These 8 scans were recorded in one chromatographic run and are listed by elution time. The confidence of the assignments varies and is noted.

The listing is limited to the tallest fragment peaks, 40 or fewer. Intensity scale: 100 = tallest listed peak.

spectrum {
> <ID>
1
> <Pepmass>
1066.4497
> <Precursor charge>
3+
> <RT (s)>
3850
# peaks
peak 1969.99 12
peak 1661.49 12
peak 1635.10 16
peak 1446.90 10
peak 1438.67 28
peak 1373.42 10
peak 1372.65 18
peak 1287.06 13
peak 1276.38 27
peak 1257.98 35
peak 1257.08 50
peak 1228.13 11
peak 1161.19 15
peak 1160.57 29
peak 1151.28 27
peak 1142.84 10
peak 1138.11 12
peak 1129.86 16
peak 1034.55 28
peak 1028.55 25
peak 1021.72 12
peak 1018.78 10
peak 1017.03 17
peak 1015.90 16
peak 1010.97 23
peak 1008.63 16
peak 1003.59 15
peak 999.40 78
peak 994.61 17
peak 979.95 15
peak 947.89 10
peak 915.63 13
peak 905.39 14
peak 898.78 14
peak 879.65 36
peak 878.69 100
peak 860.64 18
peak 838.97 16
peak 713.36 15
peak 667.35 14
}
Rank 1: SDHDDDGYEMPDREEFQHDPLGHAEVR via the M+1 peak
Assignment confidence: very low, 30%
Competing matches: SDHDDDGYEMPDREEFQ(deam)HDPLGHAEVR (very low, 20%); other (low, 50%)
The extra dalton could be deamidation or an isotope peak.
Peaks accounted for for the leading candidate: y8+ 878.69, y8+ 13C 879.65, b8+ 905.39, y20++ 1228.13

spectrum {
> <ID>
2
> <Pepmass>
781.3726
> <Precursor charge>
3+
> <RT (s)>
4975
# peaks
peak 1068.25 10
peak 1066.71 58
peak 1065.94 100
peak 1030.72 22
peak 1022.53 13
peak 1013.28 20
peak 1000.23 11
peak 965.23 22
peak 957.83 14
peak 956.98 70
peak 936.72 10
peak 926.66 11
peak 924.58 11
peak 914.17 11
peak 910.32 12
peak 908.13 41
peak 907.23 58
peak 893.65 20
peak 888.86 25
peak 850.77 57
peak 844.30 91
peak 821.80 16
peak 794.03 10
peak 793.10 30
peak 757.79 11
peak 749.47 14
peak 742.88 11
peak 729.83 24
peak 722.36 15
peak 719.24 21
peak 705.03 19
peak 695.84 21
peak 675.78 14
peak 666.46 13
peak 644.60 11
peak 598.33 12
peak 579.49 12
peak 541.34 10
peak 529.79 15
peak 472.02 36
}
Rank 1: LVAM(ox)VLDAATRYN(deam)GMDETAQR
Assignment confidence: very low, 20%
Competing matches: LVAM(ox)VLDAATRYNGMDETAQ(deam)R (very low, 20%); other (low, 60%)
The peaks do not settle the modification site.
Peaks accounted for for the leading candidate: b11++ 579.49, y6+ 719.24, y13++ 757.79, y14++ 793.10, y15++ 850.77, y8+ 907.23, y8+ 13C 908.13, y9+ 1022.53, y19++ 1065.94

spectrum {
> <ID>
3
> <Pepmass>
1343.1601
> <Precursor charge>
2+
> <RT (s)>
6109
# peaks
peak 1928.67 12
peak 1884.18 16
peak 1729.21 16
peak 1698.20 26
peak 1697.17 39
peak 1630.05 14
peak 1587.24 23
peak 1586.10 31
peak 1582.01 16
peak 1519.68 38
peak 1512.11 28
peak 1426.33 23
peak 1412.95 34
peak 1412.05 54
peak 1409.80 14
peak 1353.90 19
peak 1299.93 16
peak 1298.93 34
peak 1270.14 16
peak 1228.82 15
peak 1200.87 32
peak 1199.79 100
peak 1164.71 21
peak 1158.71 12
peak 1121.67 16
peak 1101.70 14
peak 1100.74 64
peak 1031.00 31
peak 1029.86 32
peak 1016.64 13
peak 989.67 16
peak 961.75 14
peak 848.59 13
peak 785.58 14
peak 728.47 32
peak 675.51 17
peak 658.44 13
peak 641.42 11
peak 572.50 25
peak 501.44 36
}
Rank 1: NMITGASQADN(deam)AVLVVAADDGVAPQTR
Assignment confidence: moderate, 80%
Competing matches: NMITGASQ(deam)ADNAVLVVAADDGVAPQTR (very low, 5%); other (very low, 15%)
The peaks do not settle the modification site.
Peaks accounted for for the leading candidate: y4+ 501.44, y5+ 572.50, b7-NH3+ 658.44, b7+ 675.51, y7+ 728.47, b8-H2O+ 785.58, a10+ 961.75, b10+ 989.67, y10+ 1029.86, y11+ 1100.74, y11+ 13C 1101.70, b12-NH3+ 1158.71, y12+ 1199.79, y12+ 13C 1200.87, y13+ 1298.93, y13+ 13C 1299.93, y14+ 1412.05, y14+ 13C 1412.95, y16+ 1582.01, b16+ 1586.10, b16+ 13C 1587.24, y17+ 1697.17, y17+ 13C 1698.20

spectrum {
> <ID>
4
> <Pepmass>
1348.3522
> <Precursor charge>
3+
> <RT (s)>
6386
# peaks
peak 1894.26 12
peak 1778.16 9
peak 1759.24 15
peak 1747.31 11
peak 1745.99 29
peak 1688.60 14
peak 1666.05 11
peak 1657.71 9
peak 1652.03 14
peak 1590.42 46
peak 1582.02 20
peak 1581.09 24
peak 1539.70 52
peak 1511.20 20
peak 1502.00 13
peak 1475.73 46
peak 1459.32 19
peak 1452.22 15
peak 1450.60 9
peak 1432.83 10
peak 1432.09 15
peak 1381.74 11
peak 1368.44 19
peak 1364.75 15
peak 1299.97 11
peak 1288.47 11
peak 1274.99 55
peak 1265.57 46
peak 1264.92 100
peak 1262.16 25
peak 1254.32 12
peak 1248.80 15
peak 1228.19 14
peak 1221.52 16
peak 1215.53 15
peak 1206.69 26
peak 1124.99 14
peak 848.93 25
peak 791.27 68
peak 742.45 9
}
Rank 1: DFVKNM(ox)ITGASQADNAVLVVAADDGVAPQ(deam)TREHVFLAR
Assignment confidence: moderate, 65%
Competing matches: DFVKNM(ox)ITGASQADN(deam)AVLVVAADDGVAPQTREHVFLAR (very low, 5%); other (very low, 30%)
The peaks do not settle the modification site.
Peaks accounted for for the leading candidate: y6+ 742.45, y14++ 791.27, y15++ 848.93, y35+++ 1228.19, y24++ 1274.99, y26++ 1368.44, y27++ 1432.09, y28++ 1475.73, y29++ 1511.20, y30++ 1539.70, y31++ 1590.42

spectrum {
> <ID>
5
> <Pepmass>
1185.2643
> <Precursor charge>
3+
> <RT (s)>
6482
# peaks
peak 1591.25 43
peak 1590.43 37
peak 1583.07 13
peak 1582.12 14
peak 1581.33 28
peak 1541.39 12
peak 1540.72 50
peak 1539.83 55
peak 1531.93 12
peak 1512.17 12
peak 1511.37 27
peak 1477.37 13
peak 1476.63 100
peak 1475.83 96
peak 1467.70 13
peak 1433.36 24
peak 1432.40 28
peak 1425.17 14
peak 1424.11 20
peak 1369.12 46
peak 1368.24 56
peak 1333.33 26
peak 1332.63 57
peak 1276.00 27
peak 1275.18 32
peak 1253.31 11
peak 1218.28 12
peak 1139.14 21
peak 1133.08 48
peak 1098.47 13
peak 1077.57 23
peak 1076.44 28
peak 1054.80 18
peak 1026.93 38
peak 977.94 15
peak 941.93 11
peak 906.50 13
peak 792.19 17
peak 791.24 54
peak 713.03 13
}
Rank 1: NM(ox)ITGASQADNAVLVVAADDGVAPQ(deam)TREHVFLAR
Assignment confidence: moderate, 75%
Competing matches: other (very low, 25%)
Peaks accounted for: y16++ or y26-H2O+++ 906.50, y17++ 941.93, y19++ or y30+++ 1026.93, y20++ 1076.44, y32+++ 1098.47, y21++ 1133.08, y23++ 1218.28, y24++ 1275.18, y25++ 1332.63, y26++ 1368.24, y27++ 1432.40, y28++ 1475.83, y29++ 1511.37, y30++ 1539.83, y31-H2O++ 1581.33, y31++ 1590.43

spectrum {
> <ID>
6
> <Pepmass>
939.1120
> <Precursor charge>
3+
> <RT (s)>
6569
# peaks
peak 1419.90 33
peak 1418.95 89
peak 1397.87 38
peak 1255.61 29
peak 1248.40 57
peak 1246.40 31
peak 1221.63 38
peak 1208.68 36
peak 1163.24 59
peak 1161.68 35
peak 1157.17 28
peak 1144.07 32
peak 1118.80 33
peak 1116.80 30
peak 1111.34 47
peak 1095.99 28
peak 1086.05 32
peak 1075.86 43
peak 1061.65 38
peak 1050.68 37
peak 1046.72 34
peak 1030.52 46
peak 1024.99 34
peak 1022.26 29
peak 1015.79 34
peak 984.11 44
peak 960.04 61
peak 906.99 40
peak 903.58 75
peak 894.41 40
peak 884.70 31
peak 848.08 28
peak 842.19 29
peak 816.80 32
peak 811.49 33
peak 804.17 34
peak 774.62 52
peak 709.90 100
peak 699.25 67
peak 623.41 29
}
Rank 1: QVRFN(deam)SDDATYVPISAFEGDNIAER
Assignment confidence: very low, 35%
Competing matches: Q(deam)VRFNSDDATYVPISAFEGDNIAER (very low, 20%); QVRFNSDDATYVPISAFEGDNIAER via the M+1 peak (very low, 10%); other (very low, 35%)
Peaks accounted for for the leading candidate: y13++ 709.90, y7+ 774.62, b15++ 848.08, y8+ 903.58, y9+ 1050.68, y11+ 1208.68, b12+ 1397.87, y13+ 1418.95, y13+ 13C 1419.90

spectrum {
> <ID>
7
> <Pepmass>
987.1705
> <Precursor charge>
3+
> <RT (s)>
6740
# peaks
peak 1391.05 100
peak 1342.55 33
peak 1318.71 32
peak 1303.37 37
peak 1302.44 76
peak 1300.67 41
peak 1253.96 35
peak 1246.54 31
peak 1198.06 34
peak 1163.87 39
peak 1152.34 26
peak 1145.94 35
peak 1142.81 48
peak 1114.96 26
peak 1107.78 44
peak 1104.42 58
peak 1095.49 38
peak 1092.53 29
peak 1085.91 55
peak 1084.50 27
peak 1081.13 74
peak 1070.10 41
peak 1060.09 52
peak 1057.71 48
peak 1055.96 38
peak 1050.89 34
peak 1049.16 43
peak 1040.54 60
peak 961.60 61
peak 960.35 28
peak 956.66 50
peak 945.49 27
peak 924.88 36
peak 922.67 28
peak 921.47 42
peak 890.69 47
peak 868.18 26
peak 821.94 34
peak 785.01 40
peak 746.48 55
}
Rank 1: LLEPIQNVRIDVPSEYMGSASGEIQGR via the M+1 peak
Assignment confidence: very low, 30%
Competing matches: LLEPIQ(deam)NVRIDVPSEYMGSASGEIQGR (very low, 15%); LLEPIQN(deam)VRIDVPSEYMGSASGEIQGR (very low, 10%); other (low, 45%)
Peaks accounted for for the leading candidate: y7+ 746.48, y15++ 785.01, y10+ 961.60, y11+ 1092.53, y23++ 1253.96, y24++ 1302.44, b12+ 1391.05

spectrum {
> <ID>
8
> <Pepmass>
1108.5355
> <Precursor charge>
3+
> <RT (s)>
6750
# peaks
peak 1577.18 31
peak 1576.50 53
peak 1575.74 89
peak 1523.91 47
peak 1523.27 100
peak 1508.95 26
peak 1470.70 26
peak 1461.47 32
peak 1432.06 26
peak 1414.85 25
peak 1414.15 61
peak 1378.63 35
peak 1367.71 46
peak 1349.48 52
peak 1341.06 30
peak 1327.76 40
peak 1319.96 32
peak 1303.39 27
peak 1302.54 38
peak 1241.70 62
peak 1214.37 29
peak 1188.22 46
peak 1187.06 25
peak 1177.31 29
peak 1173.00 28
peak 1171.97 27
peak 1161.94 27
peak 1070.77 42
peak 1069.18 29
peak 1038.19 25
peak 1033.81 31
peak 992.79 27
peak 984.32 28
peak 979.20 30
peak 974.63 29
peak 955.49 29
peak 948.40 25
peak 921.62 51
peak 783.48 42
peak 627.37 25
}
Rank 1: NGVILATGGLGQVYDHTTN(deam)AVANTGDGVAM(ox)AYR
Assignment confidence: low, 40%
Competing matches: NGVILATGGLGQ(deam)VYDHTTNAVANTGDGVAM(ox)AYR (very low, 35%); other (very low, 25%)
The peaks do not settle the modification site.
Peaks accounted for for the leading candidate: y5+ 627.37, y7+ or b9+ 783.48, b19-H2O++ or b19-NH3++ 948.40, y9+ 955.49, b20++ 992.79, y32+++ 1070.77, y22-H2O++ 1177.31, y12+ 1241.70, b28++ 1349.48, y27++ 1378.63, y28++ 1414.15, y29++ 1470.70, b32++ 1575.74, y31++ 1577.18

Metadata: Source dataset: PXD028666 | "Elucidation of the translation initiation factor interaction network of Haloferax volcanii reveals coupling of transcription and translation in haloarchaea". Species: Haloferax volcanii. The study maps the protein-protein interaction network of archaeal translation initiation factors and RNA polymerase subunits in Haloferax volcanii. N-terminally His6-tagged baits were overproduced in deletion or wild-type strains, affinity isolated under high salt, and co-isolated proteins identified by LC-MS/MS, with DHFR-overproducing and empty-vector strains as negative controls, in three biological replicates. Recorded for this sample: material: cytoplasmic extract, nickel affinity eluate; extract: His6-tag co-affinity isolation, tryptic digest. Proteins were digested with trypsin. Note that the data were acquired on LTQ Orbitrap Velos with CID fragmentation. Low-resolution MS/MS; allow 0.5 m/z on fragment masses.